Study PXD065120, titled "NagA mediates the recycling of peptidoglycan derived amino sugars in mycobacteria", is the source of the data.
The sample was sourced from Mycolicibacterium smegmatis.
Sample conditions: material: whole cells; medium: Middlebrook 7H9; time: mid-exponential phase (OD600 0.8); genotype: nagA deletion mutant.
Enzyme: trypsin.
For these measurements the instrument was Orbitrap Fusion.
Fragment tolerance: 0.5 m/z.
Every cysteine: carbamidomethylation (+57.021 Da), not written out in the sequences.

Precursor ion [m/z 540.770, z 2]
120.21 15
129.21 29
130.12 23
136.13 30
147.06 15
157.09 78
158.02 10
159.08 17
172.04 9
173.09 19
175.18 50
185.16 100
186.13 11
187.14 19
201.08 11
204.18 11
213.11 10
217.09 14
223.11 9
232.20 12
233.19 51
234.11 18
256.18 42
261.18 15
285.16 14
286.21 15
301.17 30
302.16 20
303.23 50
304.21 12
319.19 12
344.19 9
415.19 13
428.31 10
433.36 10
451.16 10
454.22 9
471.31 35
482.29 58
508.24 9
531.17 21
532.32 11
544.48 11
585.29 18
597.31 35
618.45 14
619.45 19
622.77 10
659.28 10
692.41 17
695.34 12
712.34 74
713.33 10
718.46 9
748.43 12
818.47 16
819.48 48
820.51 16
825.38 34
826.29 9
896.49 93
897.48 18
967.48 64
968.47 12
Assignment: IAALDDYSGR (99%)
Mods: none | Molecular formula: C46H73N13O17 | Backbone bonds with an ion: 9 of 9 | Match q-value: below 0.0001 | Precursor neutral mass: 1079.525 Da | Residues the ladder does not order: none
Peak assignments: {"136.13": "immonium Y", "157.09": "a2 or y1-18", "175.18": "y1", "185.16": "b2", "232.20": "y2", "256.18": "b3", "301.17": "y3-18", "319.19": "y3", "482.29": "y4", "597.31": "y5", "695.34": "y6-17", "712.34": "y6", "713.33": "y6+i", "825.38": "y7", "826.29": "y7+i", "896.49": "y8", "897.48": "y8+i", "967.48": "y9", "968.47": "y9+i"}